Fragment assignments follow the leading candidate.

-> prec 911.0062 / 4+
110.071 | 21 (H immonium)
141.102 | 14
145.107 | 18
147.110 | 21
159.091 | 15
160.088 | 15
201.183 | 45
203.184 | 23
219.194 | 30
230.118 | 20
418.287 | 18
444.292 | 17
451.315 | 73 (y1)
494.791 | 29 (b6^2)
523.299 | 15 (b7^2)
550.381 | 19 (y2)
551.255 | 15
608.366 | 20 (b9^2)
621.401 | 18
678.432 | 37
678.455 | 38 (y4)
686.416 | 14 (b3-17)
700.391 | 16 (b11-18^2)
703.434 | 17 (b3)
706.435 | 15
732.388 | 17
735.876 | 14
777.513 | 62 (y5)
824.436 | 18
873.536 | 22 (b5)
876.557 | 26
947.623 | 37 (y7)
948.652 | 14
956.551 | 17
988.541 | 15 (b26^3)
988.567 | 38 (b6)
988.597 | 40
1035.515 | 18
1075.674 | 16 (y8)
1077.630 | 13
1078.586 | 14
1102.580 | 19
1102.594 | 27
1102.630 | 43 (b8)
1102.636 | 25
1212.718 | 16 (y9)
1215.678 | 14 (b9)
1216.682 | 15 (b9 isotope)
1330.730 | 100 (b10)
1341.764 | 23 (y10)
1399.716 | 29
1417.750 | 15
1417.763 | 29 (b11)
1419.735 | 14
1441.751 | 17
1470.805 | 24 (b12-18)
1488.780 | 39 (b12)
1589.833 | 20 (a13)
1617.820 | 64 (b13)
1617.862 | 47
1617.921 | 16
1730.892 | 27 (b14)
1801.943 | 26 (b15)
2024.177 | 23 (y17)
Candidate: (+304.21)-RLEVADGGLDSAELATQLGVEHQAVVGAVK(+304.21) (confident)
Mods: an iTRAQ 8-plex tag on the N-terminus and an iTRAQ 8-plex tag on K30
Monoisotopic mass: 3640.0045 Da
Cleavages seen: 20 of 29
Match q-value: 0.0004
Residues whose order the peaks leave open: R1-E3, V4-A5, T16-V20, A24-V25, G27-A28

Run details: Origin (species): Mus musculus. Sample conditions: material: cultured fibroblast cells; time: 24 h treatment; medium: DMEM with 10% fetal bovine serum; mixed in run: normal NIH-3T3 and Ras-transformed NIH-3T3 cells treated with vehicle (DMSO), geldanamycin, PU-H71 or pochoxime A. Digestion: trypsin. Instrument of acquisition: TripleTOF 5600.